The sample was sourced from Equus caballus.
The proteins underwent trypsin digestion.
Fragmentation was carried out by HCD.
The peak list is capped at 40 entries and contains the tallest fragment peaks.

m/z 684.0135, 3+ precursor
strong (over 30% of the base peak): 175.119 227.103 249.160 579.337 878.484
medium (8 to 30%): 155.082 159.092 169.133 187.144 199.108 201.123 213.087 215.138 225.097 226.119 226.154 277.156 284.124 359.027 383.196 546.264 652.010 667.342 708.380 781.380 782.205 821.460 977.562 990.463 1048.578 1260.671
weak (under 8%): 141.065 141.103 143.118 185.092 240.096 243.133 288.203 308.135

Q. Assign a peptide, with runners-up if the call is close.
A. {"YLGTEPEPDAVGLEPGHIR": "firm, 99%"}

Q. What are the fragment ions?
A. {"int. PG": 155.082, "y1": 175.119, "int. PD-28": 185.092, "int. EP-28": 199.108, "int. PD": 213.087, "int. LE-28": 215.138, "int. EP": 227.103, "int. LE": 243.133, "a2": 249.160, "b2": 277.156, "int. PDA": 284.124, "y2": 288.203, "y5": 579.337, "y6": 708.380, "y7": 821.460, "y8": 878.484, "y9": 977.562, "y12": 1260.671}

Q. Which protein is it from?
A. Sulfurtransferase (TST, F6ULU1), residues 236 to 254.